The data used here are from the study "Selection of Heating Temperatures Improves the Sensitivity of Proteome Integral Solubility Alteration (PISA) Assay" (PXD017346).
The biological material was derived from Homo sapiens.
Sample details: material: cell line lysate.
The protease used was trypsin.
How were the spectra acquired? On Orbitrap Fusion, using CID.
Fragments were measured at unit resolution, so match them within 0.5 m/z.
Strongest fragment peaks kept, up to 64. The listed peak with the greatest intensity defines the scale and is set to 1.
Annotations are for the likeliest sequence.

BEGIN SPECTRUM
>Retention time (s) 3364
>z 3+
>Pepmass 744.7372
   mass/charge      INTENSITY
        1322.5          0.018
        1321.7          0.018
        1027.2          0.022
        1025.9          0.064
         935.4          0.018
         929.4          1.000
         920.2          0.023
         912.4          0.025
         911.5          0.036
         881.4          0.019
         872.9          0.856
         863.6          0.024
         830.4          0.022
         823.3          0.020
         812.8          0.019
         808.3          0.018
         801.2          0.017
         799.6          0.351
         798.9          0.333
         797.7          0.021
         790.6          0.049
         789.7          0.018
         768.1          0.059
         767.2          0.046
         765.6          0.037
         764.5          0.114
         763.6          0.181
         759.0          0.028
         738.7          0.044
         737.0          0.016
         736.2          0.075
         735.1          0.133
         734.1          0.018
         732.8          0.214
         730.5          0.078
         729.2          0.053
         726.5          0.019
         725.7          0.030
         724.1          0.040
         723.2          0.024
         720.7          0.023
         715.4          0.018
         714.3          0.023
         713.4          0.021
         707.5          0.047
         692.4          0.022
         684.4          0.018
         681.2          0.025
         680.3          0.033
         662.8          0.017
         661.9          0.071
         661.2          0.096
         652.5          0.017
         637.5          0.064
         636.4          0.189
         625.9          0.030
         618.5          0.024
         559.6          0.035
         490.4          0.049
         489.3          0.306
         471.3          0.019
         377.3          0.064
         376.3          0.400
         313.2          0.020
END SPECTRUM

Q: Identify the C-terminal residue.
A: Lysine (K)

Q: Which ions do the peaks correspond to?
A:
376.3  y(1) +K(+229.16)
489.3  y(2) +L
636.4  y(3) +F
707.5  y(4) +A
911.5  y(6) +FG
680.3  b(4)
935.4  b(7) +SPA
625.9  b(10)^2+ +SLD
1321.7  b(11) +A
661.2  b(11)^2+
735.1  b(12)^2+ +F
763.6  b(13)^2+ +G
798.9  b(14)^2+ +A
872.9  b(15)^2+ +F
929.4  b(16)^2+ +L
618.5  y(3)-H2O
863.6  b(15)-H2O^2+
377.3  y(1) M+1
490.4  y(2) M+1
637.5  y(3) M+1
912.4  y(6) M+1
1322.5  b(11) M+1

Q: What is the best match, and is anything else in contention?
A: (+229.16)-ASEYSPASLDAFGAFLK(+229.16)
Match confidence: 0.99

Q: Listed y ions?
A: y1, y2, y3, y4 and y6.

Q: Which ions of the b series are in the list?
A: b4, b7, b10, b11, b12, b13, b14, b15 and b16.

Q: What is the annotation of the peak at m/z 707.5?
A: The ion y(4) accounts for m/z 707.5: the last 4 residues (AFLK), charge 1+.